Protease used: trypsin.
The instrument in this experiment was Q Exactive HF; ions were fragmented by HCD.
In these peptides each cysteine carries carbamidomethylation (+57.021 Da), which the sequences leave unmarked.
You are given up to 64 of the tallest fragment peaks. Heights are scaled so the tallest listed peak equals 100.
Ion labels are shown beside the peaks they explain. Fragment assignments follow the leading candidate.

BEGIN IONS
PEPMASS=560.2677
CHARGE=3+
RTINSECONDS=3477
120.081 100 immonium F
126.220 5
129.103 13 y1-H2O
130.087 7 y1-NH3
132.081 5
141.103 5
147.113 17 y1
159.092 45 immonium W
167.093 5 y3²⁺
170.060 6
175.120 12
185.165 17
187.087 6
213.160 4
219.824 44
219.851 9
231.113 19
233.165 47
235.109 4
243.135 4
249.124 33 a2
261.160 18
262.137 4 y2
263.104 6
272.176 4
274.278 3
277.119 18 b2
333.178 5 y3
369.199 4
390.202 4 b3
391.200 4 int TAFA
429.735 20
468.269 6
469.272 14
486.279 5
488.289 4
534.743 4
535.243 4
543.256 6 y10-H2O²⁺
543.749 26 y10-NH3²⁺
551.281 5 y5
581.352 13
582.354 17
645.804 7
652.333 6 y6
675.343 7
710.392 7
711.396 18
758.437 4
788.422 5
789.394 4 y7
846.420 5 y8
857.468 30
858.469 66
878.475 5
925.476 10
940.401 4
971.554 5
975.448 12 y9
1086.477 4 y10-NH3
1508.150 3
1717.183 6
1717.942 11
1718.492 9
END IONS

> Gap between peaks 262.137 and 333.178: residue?
The step is 71.041; alanine (A) has residue mass 71.037 and matches it.

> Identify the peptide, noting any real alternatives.
EFLWQEGHTAFADK
Conf.: 99%